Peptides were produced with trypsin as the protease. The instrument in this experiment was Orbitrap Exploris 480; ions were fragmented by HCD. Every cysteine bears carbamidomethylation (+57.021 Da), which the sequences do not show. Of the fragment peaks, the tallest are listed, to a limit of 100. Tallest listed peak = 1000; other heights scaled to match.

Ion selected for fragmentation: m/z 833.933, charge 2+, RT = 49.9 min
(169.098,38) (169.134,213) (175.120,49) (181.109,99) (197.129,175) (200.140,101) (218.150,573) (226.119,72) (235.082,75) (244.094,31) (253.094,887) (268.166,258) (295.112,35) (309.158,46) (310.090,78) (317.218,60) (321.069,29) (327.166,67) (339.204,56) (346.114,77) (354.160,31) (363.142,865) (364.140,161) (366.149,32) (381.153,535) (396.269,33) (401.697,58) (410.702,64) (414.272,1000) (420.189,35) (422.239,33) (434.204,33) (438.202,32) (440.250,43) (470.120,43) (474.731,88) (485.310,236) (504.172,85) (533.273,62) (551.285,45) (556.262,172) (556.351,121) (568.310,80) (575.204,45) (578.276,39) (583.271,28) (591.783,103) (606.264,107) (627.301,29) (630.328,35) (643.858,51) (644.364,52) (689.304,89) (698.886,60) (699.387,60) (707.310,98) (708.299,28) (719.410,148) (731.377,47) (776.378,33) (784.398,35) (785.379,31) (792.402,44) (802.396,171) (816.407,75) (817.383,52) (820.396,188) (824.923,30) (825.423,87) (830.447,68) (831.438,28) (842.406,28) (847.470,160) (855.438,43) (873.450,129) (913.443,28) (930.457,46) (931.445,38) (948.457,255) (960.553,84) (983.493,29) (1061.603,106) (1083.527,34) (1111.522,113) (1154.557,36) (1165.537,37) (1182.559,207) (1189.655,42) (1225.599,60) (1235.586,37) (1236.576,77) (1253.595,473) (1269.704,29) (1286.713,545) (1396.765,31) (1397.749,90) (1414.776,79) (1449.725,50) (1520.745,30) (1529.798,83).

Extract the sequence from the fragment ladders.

The precursor's neutral mass is 1665.851 Da, given m/z 833.933 and charge 2+.

y series (read from the C-terminus; start 19.018, water plus a proton):
y2 218.150: +199.132 = a gap that may be A + K (this step gives no order)
y3 317.218: +99.068 = V
y4 414.272: +97.054 = P
y5 485.310: +71.038 = A
y6 556.351: +71.041 = A
y7 719.410: +163.059 = Y
y8 847.470: +128.060 = Q
y9 960.553: +113.083 = L/I
y10 1061.603: +101.050 = T
y11 1189.655: +128.052 = Q
y12 1286.713: +97.058 = P
y13 1414.776: +128.063 = Q
y14 1529.798: +115.022 = D
MH+ - last y ion: 137.06 = H

b-ion ladder, read starting at the N-terminus, from a single proton (1.007):
b2 253.094: +252.087 = a gap that may be D + H (this step gives no order)
b3 381.153: +128.059 = Q
b5 606.264: +225.111 = a gap that may be P + Q (this step gives no order)
b6 707.310: +101.046 = T
b7 820.396: +113.086 = L/I
b8 948.457: +128.061 = Q
b9 1111.522: +163.065 = Y
b10 1182.559: +71.037 = A
b11 1253.595: +71.036 = A
b13 1449.725: +196.130 = a gap that may be P + V (this step gives no order)
b14 1520.745: +71.020 = A
What remains between the final b ion and the whole peptide (MH+, less water)? 128.10 = K

The peptide assignment is HDQPQTIQYAAPVAK, for which the calculated mass is 1665.847 Da. Telling L from I takes more than these masses.

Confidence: very strong, 99%
Peak labels: 414.272 y4, 253.094 b2, 363.142 b3-H2O, 218.150 y2, 1286.713 y12, 381.153 b3, 1253.595 b11, 268.166 int APV, 948.457 b8, 485.310 y5, 169.134 int PV-CO, 1182.559 b10, 820.396 b7, 197.129 int PV, 556.262 b9^2, 847.470 y8, 719.410 y7, 556.351 y6, 1111.522 b9, 606.264 b5, 1061.603 y10, 591.783 b10^2, 200.140 y2-H2O, 707.310 b6, 1397.749 y13-NH3, 689.304 b6-H2O, 474.731 b8^2, 825.423 prec-NH3^2, 960.553 y9, 1529.798 y14, 568.310 int PQTIQ, 1414.776 y13, 1236.576 b11-NH3, 235.082 b2-H2O, 226.119 int QP, 830.447 y8-NH3, 327.166 int PQT, 410.702 b7^2, 699.387 y13-H2O^2+i, 698.886 y13-H2O^2, 317.218 y3, 1225.599 a11, 401.697 b7-H2O^2, 339.204 int AAPV, 644.364 y12^2+i, 643.858 y12^2, 1449.725 b13, 731.377 int PQTIQY, 309.158 int PQT-H2O, 792.402 a7, 440.250 int PQTI, 1189.655 y11, 169.098 int AP, 1165.537 b10-NH3, 1235.586 b11-H2O, 1154.557 a10, 1083.527 a9, 434.204 int QYAA, 244.094 int DQ, 1396.765 y13-H2O, 824.923 prec-H2O^2, 1520.745 b14, 627.301 b11^2, 583.271 b10-NH3^2